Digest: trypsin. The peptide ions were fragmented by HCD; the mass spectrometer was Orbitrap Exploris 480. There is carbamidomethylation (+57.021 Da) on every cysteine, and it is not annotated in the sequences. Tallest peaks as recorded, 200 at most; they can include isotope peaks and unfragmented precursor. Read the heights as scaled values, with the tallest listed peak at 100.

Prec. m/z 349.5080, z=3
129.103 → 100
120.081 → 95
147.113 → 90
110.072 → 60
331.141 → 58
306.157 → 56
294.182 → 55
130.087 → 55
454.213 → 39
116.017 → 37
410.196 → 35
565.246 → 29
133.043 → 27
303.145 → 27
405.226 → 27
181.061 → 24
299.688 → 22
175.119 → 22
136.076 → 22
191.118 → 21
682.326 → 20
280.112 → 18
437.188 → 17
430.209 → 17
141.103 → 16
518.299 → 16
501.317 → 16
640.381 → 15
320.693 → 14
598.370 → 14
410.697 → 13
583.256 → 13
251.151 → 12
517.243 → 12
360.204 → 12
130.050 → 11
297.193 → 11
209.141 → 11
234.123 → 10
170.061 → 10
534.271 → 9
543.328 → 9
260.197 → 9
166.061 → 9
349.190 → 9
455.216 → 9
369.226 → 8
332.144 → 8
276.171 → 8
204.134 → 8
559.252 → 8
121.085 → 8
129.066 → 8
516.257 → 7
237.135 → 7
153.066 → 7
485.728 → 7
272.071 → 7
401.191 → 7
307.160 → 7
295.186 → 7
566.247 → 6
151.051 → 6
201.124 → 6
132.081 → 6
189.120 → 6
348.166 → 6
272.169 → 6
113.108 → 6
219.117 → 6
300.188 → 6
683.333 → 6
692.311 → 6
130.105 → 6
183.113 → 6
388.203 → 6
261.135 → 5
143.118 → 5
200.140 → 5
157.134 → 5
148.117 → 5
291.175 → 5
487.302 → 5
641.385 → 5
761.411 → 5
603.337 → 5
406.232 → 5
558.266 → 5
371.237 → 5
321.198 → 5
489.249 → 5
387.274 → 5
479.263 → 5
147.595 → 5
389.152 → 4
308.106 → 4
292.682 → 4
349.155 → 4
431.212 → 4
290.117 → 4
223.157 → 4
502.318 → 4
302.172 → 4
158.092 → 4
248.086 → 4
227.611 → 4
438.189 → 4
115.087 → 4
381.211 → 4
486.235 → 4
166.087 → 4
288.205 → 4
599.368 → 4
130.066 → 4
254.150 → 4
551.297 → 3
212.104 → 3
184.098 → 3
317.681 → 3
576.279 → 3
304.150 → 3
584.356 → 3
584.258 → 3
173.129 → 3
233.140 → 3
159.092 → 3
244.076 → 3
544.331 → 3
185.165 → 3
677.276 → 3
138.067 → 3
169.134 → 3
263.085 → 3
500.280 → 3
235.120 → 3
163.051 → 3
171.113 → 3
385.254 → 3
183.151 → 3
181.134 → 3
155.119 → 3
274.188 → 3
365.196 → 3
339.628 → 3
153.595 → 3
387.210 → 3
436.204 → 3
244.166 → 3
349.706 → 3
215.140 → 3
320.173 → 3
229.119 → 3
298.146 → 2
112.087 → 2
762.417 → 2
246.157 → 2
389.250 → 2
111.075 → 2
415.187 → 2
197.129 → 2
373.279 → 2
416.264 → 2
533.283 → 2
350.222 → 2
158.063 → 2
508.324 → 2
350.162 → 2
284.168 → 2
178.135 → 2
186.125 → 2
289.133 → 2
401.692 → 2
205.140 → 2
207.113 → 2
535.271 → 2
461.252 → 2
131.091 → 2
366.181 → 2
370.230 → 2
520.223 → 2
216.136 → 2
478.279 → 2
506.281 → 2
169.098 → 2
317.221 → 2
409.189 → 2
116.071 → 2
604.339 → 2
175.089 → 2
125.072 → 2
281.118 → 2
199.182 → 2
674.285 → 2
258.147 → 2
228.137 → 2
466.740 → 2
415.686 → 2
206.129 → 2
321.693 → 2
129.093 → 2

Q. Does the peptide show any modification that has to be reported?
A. No, none to report.

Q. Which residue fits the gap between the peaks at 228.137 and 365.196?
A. They sit 137.059 apart, and that matches histidine (H) (residue mass 137.059).

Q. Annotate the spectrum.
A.
y1-18	129.103
F immonium	120.081
y1	147.113
H immonium	110.072
y2	294.182
y1-17	130.087
y3	454.213
y6^2	410.196
y4-18	565.246
C(cam) immonium	133.043
y5	682.326
y3-17	437.188
y6^2 M+1	410.697
y4	583.256
y3 M+1	455.216
y2-18	276.171
F immonium M+1	121.085
y6-18^2	401.191
y2 M+1	295.186
y4-18 M+1	566.247
int HVE-18	348.166
y5 M+1	683.333
a2	200.140
y1 M+1	148.117
int LHVE	479.263
y2^2	147.595
int VEC	389.152
y3^2	227.611
y3-17 M+1	438.189
b5-17	576.279
y4 M+1	584.258
b3	365.196
y3-18	436.204
H immonium M+1	111.075
int LHV	350.222
y6-18^2 M+1	401.692
y1-17 M+1	131.091
int HVE	366.181
b2	228.137
y7^2	466.740

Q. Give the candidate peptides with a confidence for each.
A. NLHVECFK
Chance of being right: 0.99
Competing matches: none close

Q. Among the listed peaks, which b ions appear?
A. b2 and b3.